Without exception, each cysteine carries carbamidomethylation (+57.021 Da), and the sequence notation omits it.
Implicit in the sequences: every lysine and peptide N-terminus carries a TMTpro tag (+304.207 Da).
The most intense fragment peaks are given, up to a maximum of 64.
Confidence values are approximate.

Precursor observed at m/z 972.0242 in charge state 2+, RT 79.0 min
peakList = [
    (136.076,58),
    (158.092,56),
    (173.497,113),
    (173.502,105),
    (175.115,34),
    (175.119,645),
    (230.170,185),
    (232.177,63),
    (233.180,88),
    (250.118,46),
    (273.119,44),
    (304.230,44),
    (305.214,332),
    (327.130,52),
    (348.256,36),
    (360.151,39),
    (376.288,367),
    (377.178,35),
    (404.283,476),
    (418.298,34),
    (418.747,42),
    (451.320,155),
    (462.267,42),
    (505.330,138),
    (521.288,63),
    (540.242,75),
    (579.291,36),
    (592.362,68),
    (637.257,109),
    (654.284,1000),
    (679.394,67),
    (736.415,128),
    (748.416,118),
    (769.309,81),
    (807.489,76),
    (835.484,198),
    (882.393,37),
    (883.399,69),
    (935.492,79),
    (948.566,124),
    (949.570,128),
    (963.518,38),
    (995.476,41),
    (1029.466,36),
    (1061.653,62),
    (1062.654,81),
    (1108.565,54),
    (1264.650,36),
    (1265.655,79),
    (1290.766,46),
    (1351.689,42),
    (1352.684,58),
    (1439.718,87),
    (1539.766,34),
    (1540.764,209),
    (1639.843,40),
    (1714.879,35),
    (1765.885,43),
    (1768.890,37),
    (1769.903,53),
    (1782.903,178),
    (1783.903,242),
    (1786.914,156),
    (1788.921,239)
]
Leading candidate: VTSSGVLLLDNYSDR, high, 99%
PTMs: only the fixed ones
Elemental formula: C78[13C]7H140N20[15N]2O29
Monoisotopic mass: 1942.0332 Da
Backbone bonds with an ion: 13 of 14
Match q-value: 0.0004
Order taken from the database: S13-D14
Labelled peaks:
- immonium Y, 136.076
- y1-NH3+, 158.092
- y1+, 175.119
- y2-NH3+, 273.119
- cleaved tag, 305.214
- y3-NH3+, 360.151
- a1+, 376.288
- y3+, 377.178
- b1+, 404.283
- b2+, 505.330
- y4+, 540.242
- b3+, 592.362
- y5-NH3+, 637.257
- y5+, 654.284
- b4+, 679.394
- b5+, 736.415
- y6+, 769.309
- a6+, 807.489
- b6+, 835.484
- y7+, 882.393
- b7+, 948.566
- b7+ 13C, 949.570
- precursor-NH3++, 963.518
- y8+, 995.476
- b8+, 1061.653
- b8+ 13C, 1062.654
- y9+, 1108.565
- y11+, 1264.650
- y12+, 1351.689
- y12+ 13C, 1352.684
- y14+, 1539.766

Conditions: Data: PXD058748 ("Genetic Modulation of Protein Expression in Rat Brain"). The material is from Rattus norvegicus. Sample details: material: whole brain. Peptides were produced with trypsin as the protease. Instrument used: Orbitrap Fusion. Fragmentation used: HCD.